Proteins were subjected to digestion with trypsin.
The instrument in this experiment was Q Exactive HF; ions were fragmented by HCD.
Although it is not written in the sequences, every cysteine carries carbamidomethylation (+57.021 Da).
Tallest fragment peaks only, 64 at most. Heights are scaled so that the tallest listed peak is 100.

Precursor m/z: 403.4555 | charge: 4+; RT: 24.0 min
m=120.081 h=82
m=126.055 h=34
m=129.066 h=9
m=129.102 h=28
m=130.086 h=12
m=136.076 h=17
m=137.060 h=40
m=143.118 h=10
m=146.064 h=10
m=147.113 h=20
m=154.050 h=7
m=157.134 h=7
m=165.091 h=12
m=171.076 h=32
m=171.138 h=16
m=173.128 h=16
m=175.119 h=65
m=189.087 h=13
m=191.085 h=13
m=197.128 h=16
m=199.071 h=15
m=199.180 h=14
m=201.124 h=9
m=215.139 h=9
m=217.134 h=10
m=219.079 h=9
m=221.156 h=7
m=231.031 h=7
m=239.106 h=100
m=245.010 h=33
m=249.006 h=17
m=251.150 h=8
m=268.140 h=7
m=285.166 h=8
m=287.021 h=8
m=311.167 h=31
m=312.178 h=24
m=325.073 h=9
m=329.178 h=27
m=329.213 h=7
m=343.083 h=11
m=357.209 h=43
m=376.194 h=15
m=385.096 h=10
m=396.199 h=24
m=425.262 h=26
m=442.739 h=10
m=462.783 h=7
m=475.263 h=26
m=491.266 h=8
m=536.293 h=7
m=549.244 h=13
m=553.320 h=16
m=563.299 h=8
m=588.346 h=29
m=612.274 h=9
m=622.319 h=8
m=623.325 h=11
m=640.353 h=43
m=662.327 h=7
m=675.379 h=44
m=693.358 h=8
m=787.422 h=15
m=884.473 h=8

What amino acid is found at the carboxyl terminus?
Arginine (R)

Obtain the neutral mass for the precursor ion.
1609.793 Da, found by subtracting 1.00728 from the m/z and multiplying the difference by 4.

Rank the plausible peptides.
ESEQRPPFSQLHR
Estimated probability: 0.99

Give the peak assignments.
120.08 (immonium F) | 175.12 (y1) | 189.09 (a2) | 199.07 (b2-18) | 312.18 (y2) | 425.26 (y3) | 442.74 (y7^2) | 491.27 (y8^2) | 536.29 (y4-17) | 553.32 (y4) | 612.27 (b5-18) | 623.33 (y5-17) | 640.35 (y5) | 787.42 (y6) | 884.47 (y7)

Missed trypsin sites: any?
It has none.

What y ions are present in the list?
y1, y2, y3, y4, y5, y6, y7 and y8.

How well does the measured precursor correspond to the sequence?
The calculated value is m/z 403.4563, and the resulting error is -2.0 ppm.

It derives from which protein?
Epithelial discoidin domain-containing receptor 1 (DDR1, Q08345), residues 891 to 903.